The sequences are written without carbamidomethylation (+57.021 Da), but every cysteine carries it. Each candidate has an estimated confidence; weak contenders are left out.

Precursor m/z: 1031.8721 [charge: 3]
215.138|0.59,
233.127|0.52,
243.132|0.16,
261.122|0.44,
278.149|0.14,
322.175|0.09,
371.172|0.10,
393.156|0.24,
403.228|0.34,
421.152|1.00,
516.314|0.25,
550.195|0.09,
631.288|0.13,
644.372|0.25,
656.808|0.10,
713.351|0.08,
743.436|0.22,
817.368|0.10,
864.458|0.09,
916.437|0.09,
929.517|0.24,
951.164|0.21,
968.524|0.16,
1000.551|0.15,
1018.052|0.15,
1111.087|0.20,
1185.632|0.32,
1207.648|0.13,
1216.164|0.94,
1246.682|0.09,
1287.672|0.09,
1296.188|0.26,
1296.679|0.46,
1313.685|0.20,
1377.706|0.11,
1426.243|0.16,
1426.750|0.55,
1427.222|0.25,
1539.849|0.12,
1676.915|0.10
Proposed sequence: ELPYCPLWVSATHLLQGQAWVQLGAQK
Certainty: secure
Close rivals: n/a
PTMs: only the fixed ones
Molecular formula: C143H217N37O38S
Theoretical neutral mass: 3092.5906 Da
Explained intensity: 88%
Protein match: Fanconi anemia group G protein (FANCG, O15287)
Location: 444-470
Neutral mass: 3092.594 Da
Residues the ladder does not order: E1-L2, P6-L7, S10-T12, G17-Q18, G24-K27
Identified fragments:
a2 215.138
internal PY-CO 233.127
b2 243.132
internal PY 261.122
b3-H2O 322.175
internal CPL 371.172
y4 403.228
internal PYC 421.152
y5 516.314
internal PYCPL 631.288
y6 644.372
y7 743.436
internal PYCPLW 817.368
y8 929.517
y25³⁺ 951.164
y18²⁺ 968.524
y9 1000.551
y19²⁺ 1018.052
y20²⁺ 1111.087
y11 1185.632
y22-NH3²⁺ 1207.648
y22²⁺ 1216.164
y23-NH3²⁺ 1287.672
y23²⁺ 1296.188
y12-NH3 1296.679
y12 1313.685
y24²⁺ 1377.706
y25²⁺ 1426.243
y13 1426.750
y14 1539.849
y15 1676.915

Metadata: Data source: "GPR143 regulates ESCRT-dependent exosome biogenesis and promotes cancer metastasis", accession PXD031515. Species: Homo sapiens. Which instrument? Q Exactive.